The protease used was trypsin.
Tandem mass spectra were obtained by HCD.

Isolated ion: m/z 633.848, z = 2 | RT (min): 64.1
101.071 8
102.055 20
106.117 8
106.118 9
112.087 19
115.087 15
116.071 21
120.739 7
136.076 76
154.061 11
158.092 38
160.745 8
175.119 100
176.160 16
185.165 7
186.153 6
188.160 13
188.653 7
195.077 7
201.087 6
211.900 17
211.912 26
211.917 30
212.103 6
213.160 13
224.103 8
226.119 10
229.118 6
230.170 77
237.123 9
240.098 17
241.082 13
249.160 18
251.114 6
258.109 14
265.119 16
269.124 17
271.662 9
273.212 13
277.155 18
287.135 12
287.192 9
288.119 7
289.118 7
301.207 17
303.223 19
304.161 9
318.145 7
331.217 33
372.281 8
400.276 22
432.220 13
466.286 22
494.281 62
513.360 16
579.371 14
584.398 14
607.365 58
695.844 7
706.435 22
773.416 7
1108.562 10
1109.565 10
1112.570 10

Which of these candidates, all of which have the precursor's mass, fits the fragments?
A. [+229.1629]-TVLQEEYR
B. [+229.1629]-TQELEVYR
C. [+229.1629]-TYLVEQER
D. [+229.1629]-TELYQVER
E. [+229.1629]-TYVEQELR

C = [+229.1629]-TYLVEQER. b and y ion matches: 2 for A, 2 for B, 8 for C, 3 for D and 4 for E.

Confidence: 99%
Fragment annotation: 101.071: imm(Q), 102.055: imm(E), 112.087: imm(R-NH3), 136.076: imm(Y), 158.092: y1-NH3+, 175.119: y1+, 185.165: internal LV-CO, 213.160: internal LV, 229.118: internal VE, 230.170: cleaved tag, 240.098: internal EQ-H2O, 249.160: internal YL-CO, 258.109: internal EQ, 277.155: internal YL, 287.135: y2-NH3+, 303.223: a1+, 304.161: y2+, 331.217: b1+, 432.220: y3+, 466.286: a2+, 494.281: b2+, 579.371: a3+, 607.365: b3+, 706.435: b4+, 773.416: y6+